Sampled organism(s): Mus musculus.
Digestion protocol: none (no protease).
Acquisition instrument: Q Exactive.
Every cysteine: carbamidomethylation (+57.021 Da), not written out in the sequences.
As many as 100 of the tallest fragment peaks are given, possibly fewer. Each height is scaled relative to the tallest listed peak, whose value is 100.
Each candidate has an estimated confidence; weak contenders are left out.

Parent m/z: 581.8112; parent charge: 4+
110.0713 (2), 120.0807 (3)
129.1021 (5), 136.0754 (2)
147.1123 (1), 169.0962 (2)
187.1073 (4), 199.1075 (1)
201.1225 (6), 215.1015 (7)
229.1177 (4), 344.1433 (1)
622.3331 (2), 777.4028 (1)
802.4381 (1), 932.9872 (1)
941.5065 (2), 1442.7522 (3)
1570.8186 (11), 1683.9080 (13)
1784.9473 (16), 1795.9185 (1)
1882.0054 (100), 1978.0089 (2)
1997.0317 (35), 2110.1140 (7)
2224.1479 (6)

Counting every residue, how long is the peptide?
It contains 19 residues.

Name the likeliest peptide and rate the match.
VDIDPTIQQVRQEEREQIK
Confidence in the match: near certain

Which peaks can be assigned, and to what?
m/z 147.1123: y1
m/z 802.4381: y6
m/z 1442.7522: y11
m/z 1570.8186: y12
m/z 1683.9080: y13
m/z 1784.9473: y14
m/z 1882.0054: y15
m/z 941.5065: y15^2
m/z 1997.0317: y16
m/z 2110.1140: y17
m/z 215.1015: b2
m/z 129.1021: y1-H2O
m/z 777.4028: y12-NH3^2
m/z 932.9872: y15-NH3^2
m/z 187.1073: a2
m/z 199.1075: int(PT)
m/z 201.1225: int(DI-CO)
m/z 229.1177: int(DI)
m/z 344.1433: int(DID)